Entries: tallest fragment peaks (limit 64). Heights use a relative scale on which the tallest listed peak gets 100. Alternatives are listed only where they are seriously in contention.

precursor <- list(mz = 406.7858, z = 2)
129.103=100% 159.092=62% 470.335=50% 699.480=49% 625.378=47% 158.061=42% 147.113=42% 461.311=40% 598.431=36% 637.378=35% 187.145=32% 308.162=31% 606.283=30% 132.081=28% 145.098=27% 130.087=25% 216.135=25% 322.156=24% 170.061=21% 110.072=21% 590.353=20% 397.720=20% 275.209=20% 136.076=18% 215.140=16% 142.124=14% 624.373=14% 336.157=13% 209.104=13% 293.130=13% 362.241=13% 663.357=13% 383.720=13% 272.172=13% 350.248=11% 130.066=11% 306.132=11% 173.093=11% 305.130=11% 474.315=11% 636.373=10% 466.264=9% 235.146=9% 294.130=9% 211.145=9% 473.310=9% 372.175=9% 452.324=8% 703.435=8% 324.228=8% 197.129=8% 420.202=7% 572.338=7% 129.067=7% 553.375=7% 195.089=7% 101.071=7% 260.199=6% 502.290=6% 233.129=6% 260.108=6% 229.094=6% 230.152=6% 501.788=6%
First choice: LTKPLIK
Match confidence: firm, 99%
Mods: none
Calculated mass: 811.5531 Da
Intensity explained: 32%
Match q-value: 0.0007
From protein: F420-dependent formate dehydrogenase 2 subunit alpha (fdhA2, F1SVN3)
Taxon: Methanococcus maripaludis
Peak labels: 129.103 y1-18, 470.335 y4, 699.480 y6, 147.113 y1, 598.431 y5, 187.145 a2, 130.087 y1-17, 215.140 b2, 452.324 y4-18, 324.228 internal-PLI, 197.129 b2-18, 553.375 b5, 260.199 y2

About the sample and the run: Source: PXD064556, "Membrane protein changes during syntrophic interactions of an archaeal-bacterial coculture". The study covers Nitratidesulfovibrio vulgaris str. Hildenborough and Methanococcus maripaludis S2. Recorded for this sample: material: whole cells; medium: CCMA medium, anaerobic, 37 °C; time: stationary phase. Enzyme: trypsin. Instrument = Orbitrap Exploris 480; fragmentation = HCD.